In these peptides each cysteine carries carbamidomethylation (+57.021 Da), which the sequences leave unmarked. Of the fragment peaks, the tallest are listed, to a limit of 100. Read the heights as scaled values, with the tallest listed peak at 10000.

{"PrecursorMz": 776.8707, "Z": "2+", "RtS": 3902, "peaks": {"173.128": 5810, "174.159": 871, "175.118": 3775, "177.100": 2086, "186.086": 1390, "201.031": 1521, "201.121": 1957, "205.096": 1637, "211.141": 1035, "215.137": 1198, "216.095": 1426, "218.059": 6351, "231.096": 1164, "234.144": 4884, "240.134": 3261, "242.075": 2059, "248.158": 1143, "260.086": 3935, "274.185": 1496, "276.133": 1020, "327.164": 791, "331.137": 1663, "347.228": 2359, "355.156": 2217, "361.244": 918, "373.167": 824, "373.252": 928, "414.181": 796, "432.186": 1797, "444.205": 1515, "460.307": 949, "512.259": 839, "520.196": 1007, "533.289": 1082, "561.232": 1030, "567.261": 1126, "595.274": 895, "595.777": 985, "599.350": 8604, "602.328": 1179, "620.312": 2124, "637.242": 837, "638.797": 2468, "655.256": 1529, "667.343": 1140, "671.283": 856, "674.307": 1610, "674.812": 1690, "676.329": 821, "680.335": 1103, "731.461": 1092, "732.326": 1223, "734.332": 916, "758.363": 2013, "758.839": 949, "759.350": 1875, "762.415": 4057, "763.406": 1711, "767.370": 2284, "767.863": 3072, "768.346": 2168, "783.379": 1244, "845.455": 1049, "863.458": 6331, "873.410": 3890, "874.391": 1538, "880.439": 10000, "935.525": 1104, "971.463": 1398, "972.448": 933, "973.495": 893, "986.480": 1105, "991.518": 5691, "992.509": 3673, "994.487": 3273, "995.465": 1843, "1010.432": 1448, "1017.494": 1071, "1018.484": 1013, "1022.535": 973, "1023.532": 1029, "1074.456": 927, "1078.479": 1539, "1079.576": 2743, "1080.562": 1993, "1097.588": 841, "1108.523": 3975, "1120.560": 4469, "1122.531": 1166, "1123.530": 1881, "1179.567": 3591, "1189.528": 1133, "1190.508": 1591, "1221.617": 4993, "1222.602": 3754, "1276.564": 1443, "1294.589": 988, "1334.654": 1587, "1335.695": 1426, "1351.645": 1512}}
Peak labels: 599.350 -> y5+ | 218.059 -> b2+ | 863.458 -> y7+ | 991.518 -> y8+ | 1221.617 -> y10+ | 1120.560 -> y9+ | 762.415 -> y6+ | 175.118 -> y1+ | 767.863 -> prec-NH3++ | 767.370 -> prec-H2O++ | 432.186 -> b4+ | 331.137 -> b3+ | 274.185 -> y2+ | 845.455 -> y7-H2O+ | 561.232 -> b5+ | 373.252 -> y3+ | 973.495 -> y8-H2O+ | 671.283 -> b6-H2O+ | 414.181 -> b4-H2O+
First choice: GCLTEQTYPEVVR at M+1 - highly likely, 90%
Modifications: only the fixed ones; Molecular formula: C66H106N18O23S; Theoretical neutral mass: 1550.7399 Da; Matched intensity: 29%; Bonds covered: 10 of 12; Taxon: Cricetulus griseus; Order not shown by the fragments: G1-C2, P9-E10

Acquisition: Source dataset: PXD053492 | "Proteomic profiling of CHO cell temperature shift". Organism(s): Cricetulus griseus. The proteins underwent trypsin digestion. Setup: Orbitrap Eclipse, HCD.